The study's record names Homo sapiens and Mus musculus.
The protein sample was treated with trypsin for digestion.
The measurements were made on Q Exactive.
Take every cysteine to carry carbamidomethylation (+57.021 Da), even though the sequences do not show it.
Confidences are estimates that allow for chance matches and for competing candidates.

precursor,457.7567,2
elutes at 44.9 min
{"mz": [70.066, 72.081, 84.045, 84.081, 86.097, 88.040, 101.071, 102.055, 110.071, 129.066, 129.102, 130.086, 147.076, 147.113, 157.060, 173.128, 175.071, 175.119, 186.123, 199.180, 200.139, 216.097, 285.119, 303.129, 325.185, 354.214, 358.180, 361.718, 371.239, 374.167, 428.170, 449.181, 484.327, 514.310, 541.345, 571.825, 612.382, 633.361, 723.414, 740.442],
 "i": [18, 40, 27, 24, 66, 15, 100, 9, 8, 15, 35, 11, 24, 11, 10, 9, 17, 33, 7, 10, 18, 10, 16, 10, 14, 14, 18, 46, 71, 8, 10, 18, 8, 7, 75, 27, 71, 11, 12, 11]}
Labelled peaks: [(70.066, "P immonium"), (72.081, "V immonium"), (84.045, "Q-NH3 immonium"), (86.097, "L/I immonium"), (101.071, "Q immonium"), (129.066, "internal-AG"), (147.076, "a2"), (157.060, "b2-H2O"), (175.071, "b2"), (175.119, "y1"), (216.097, "internal-SQ"), (285.119, "b3-H2O"), (303.129, "b3"), (354.214, "y3-NH3"), (371.239, "y3"), (374.167, "b4"), (484.327, "y4"), (541.345, "y5"), (612.382, "y6"), (723.414, "y7-NH3"), (740.442, "y7")]
Top hit: SSQAGIPVR
Match probability: 99%
Runners-up: n/a
Formula: C38H67N13O13; Calculated monoisotopic mass: 913.4981 Da; Mass error: +0.8 ppm; Bonds covered: 6 of 8; Order taken from the database: P7-V8